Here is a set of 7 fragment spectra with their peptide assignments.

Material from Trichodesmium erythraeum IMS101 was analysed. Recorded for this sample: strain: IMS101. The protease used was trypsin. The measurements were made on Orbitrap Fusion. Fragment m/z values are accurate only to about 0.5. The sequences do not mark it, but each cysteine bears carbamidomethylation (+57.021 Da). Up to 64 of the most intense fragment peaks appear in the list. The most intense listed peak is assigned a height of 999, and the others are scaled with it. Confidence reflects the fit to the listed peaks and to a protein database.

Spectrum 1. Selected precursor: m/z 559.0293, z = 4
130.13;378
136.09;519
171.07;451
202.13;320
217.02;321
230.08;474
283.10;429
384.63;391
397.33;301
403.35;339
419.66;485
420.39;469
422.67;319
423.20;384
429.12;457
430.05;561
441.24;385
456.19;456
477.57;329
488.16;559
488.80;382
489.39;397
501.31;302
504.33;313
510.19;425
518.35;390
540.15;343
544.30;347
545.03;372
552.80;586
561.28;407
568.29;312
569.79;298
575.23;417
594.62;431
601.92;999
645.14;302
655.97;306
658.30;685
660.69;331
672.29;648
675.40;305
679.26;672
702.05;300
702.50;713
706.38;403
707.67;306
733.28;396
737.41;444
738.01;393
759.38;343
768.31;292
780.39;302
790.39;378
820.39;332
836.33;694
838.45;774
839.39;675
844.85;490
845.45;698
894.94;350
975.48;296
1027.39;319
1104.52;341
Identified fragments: 601.92 [y10^2+], 838.45 [y7], 658.30 [y11^2+ or b18^3+], 844.85 [y15^2+], 230.08 [b2], 894.94 [y16^2+], 759.38 [y13^2+], 202.13 [a2], 702.05 [y12^2+], 975.48 [y8]
Interpretation: DNSEVGDNSLVQHPNRPLNK (confidence 99%)
Mods: none
Elemental formula: C92H149N31O34
Error: -0.1 ppm
Share of listed intensity explained: 18%
From protein: Translation initiation factor IF-2 (infB, Q10XM3)
Position in protein: 145-164

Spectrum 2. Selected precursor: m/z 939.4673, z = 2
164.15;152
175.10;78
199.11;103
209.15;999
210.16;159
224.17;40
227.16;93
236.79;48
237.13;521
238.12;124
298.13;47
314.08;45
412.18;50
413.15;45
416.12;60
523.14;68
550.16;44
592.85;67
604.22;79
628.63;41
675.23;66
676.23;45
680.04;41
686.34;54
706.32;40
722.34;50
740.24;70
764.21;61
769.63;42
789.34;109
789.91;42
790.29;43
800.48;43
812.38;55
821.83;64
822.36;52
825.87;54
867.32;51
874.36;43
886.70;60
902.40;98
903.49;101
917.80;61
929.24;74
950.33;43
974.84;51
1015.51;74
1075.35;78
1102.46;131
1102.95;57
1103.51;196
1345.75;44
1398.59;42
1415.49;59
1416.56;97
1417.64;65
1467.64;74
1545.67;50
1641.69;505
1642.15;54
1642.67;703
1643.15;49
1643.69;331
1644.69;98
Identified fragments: 209.15 [a2], 237.13 [b2], 1641.69 [y14], 1102.46 [y9], 789.34 [y6], 902.40 [y7], 604.22 [y4], 175.10 [y1], 1015.51 [y8], 675.23 [y5], 812.38 [y14-H2O^2+], 1398.59 [y12-NH3]
Interpretation: HVPEANQSIINAQWDR (confidence 99%)
Mods: none
Elemental formula: C81H124N26O26
Error: +1.1 ppm
Share of listed intensity explained: 39%
From protein: D-3-phosphoglycerate dehydrogenase (Tery_4196, Q10X24)
Position in protein: 114-129

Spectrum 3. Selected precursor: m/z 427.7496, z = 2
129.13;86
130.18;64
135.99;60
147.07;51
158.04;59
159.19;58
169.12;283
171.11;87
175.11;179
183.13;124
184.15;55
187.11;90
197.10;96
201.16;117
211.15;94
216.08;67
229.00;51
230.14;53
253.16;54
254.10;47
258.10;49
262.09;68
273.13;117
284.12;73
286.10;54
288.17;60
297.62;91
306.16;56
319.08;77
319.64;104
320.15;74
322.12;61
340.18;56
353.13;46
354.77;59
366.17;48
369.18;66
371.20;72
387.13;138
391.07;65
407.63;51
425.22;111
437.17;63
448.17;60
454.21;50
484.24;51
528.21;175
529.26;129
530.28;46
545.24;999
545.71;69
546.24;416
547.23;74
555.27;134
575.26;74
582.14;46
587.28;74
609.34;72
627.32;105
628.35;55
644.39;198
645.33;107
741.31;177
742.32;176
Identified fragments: 545.24 [y4], 644.39 [y5], 175.11 [y1], 741.31 [y6], 528.21 [y4-NH3], 183.13 [a2], 273.13 [y4^2+], 645.33 [y5 M+1], 627.32 [y5-NH3], 211.15 [b2], 371.20 [y6^2+], 448.17 [y3], 288.17 [y2], 158.04 [y1-NH3], 628.35 [y5-NH3 M+1]
Interpretation: LPVPCIR (confidence 99%)
Mods: only the fixed ones
Elemental formula: C38H67N11O9S
Error: +0.3 ppm
Share of listed intensity explained: 38%

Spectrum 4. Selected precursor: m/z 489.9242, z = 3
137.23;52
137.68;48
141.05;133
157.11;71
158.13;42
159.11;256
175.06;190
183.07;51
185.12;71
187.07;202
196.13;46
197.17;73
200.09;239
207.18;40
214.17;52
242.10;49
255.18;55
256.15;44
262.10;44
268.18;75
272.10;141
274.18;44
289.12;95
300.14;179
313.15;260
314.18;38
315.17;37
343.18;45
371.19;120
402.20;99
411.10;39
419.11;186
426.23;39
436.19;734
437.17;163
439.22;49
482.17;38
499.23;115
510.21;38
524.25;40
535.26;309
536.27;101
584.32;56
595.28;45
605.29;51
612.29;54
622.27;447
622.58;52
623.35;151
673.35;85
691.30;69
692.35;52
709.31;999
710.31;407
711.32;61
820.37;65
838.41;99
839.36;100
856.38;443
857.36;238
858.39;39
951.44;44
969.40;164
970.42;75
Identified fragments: 709.31 [y6], 436.19 [y3], 622.27 [y5], 856.38 [y7], 710.31 [y6 M+1], 535.26 [y4], 159.11 [a2], 857.36 [y7 M+1], 187.07 [b2], 175.06 [y1], 419.11 [y3-NH3], 300.14 [b3], 969.40 [y8], 437.17 [y3 M+1], 272.10 [a3 or y2-NH3], 371.19 [b4], 499.23 [b5], 536.27 [y4 M+1], 839.36 [y7-NH3], 838.41 [y7-H2O], 289.12 [y2], 970.42 [y8 M+1], 268.18 [y4^2+], 157.11 [y1-H2O], 691.30 [y6-H2O], 612.29 [b6], 605.29 [y5-NH3], 595.28 [b6-NH3], 343.18 [a4], 951.44 [y8-H2O], 482.17 [b5-NH3]
Interpretation: GEIAQIFSSVFNR (confidence 99%)
Mods: none
Elemental formula: C66H102N18O20
Error: -0.7 ppm
Share of listed intensity explained: 73%
From protein: NmrA-like (Tery_3563, Q10YM7)
Position in protein: 207-219

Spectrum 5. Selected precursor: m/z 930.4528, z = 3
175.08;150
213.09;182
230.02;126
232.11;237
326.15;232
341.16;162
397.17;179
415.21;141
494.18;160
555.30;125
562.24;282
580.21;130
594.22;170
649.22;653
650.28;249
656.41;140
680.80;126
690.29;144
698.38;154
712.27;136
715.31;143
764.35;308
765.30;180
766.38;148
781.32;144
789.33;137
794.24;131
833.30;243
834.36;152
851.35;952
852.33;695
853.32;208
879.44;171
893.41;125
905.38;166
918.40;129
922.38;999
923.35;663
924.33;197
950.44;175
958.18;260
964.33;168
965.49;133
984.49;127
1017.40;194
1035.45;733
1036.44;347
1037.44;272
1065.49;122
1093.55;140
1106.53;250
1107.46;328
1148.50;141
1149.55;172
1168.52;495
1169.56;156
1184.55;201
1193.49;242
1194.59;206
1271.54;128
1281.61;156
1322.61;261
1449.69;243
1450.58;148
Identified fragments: 922.38 [y9], 851.35 [y8], 1035.45 [y10], 923.35 [y9 M+1], 649.22 [y6], 1036.44 [y10 M+1], 764.35 [y7], 562.24 [y5], 1106.53 [y11], 650.28 [y6 M+1], 833.30 [y8-H2O or b16-H2O^2+], 1449.69 [b14], 1193.49 [y12], 232.11 [y2], 326.15 [b3-H2O], 1194.59 [y12 M+1], 213.09 [b2-H2O], 765.30 [y7 M+1], 397.17 [b4-H2O], 905.38 [y9-NH3], 175.08 [y1], 1450.58 [b14 M+1], 690.29 [b13^2+], 415.21 [b4], 1093.55 [b10], 712.27 [b7-H2O], 680.80 [b13-H2O^2+], 1065.49 [a10]
Interpretation: ETIAAEDILHDLGAFSAIASDSQAMGR (confidence 99%)
Mods: none
Elemental formula: C118H189N33O43S
Error: +1.0 ppm
Share of listed intensity explained: 56%
From protein: Urease subunit alpha (ureC, Q117Z3)
Position in protein: 342-368

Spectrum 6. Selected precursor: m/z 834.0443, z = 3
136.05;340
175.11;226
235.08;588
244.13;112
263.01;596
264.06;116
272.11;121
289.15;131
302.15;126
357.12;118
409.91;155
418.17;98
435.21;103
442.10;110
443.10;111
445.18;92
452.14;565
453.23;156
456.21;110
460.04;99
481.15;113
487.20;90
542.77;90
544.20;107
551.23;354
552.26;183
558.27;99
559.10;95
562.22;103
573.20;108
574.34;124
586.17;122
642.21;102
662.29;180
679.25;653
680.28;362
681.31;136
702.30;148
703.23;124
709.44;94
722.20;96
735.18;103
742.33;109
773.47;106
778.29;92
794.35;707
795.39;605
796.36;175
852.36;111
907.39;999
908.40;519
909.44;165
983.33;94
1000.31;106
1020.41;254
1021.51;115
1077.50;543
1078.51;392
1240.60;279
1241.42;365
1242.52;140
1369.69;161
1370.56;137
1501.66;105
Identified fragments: 907.39 [y7], 794.35 [y6], 679.25 [y5], 263.01 [b2], 235.08 [a2], 452.14 [y3], 1077.50 [y9], 908.40 [y7 M+1], 1078.51 [y9 M+1], 680.28 [y5 M+1], 551.23 [y4], 136.05 [imm(Y)], 1240.60 [y10], 1020.41 [y8], 175.11 [y1], 662.29 [y5-NH3], 1369.69 [y11], 453.23 [y3 M+1], 1370.56 [y11 M+1], 289.15 [y2], 272.11 [y2-NH3], 1021.51 [y8 M+1], 1000.31 [b9], 435.21 [y3-NH3]
Interpretation: DFFMSATEAMEYGIIDQVYNR (confidence 99%)
Mods: none
Elemental formula: C111H162N26O36S2
Error: +1.0 ppm
Share of listed intensity explained: 62%
From protein: ATP-dependent Clp protease proteolytic subunit (clpP, Q115M5)
Position in protein: 170-190

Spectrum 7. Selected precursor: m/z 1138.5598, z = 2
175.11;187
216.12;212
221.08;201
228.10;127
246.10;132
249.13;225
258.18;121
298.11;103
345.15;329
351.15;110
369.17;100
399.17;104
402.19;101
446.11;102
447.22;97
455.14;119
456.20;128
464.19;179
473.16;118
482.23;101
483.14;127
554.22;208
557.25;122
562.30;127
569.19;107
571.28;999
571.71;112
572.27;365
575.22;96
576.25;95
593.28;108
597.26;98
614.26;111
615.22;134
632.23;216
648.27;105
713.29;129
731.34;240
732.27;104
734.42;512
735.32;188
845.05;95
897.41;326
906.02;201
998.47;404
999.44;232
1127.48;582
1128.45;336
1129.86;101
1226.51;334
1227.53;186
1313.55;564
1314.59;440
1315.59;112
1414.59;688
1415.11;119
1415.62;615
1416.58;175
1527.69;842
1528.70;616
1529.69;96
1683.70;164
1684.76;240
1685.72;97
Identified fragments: 571.28 [y5], 1527.69 [y13], 1414.59 [y12], 1528.70 [y13 M+1], 1127.48 [y9], 1313.55 [y11], 734.42 [y6], 1314.59 [y11 M+1], 998.47 [y8], 1128.45 [y9 M+1], 1226.51 [y10], 345.15 [y3], 897.41 [y7], 731.34 [b7-H2O], 999.44 [y8 M+1], 249.13 [b2], 632.23 [b6-H2O], 554.22 [y5-NH3], 221.08 [a2], 735.32 [y6 M+1], 175.11 [y1], 1227.53 [y10 M+1], 464.19 [b4], 1683.70 [y15], 246.10 [y2], 456.20 [y4-H2O], 228.10 [y2-H2O], 614.26 [y10^2+], 593.28 [b5], 648.27 [y11-H2O^2+], 446.11 [b4-H2O], 575.22 [b5-H2O]
Interpretation: TFSQEGVLTSVETYYPEVAR (confidence 99%)
Mods: none
Elemental formula: C102H154N24O35
Error: +1.8 ppm
Share of listed intensity explained: 68%
From protein: Dihydropteroate synthase (Tery_0697, Q118E2)
Position in protein: 107-126